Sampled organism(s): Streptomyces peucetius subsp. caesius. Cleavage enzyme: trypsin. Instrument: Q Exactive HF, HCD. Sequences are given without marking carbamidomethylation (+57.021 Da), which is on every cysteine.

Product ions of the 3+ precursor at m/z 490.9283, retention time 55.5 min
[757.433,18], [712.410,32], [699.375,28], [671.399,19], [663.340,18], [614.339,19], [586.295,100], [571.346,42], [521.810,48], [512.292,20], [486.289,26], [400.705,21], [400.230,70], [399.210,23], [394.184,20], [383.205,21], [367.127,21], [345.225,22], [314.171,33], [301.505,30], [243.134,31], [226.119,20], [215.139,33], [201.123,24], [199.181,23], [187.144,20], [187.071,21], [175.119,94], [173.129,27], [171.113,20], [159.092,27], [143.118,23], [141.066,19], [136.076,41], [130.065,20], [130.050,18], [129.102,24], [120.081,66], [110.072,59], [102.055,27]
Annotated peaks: 175.119 -> y(1); 400.230 -> y(3); 586.295 -> y(5); 699.375 -> y(6); 243.134 -> b(2); 314.171 -> b(3); 383.205 -> y(3)-NH3; 215.139 -> a(2); 102.055 -> imm E
Candidate peptides:
#1 IEALMDVLGEPQR (near certain)
Chemical formula: C63H107N17O21S
Theoretical neutral mass: 1469.7548 Da
Backbone bonds with an ion: 6 of 12
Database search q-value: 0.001
Protein match: tetrahydrofolate synthase (OGH68_11900, A0ABY6I5K8)
Organism: Streptomyces peucetius
Observed mass: 1469.763 Da
Order not fixed by the main ion series: I1-E2, L4-V7, G9-E10, P11-Q12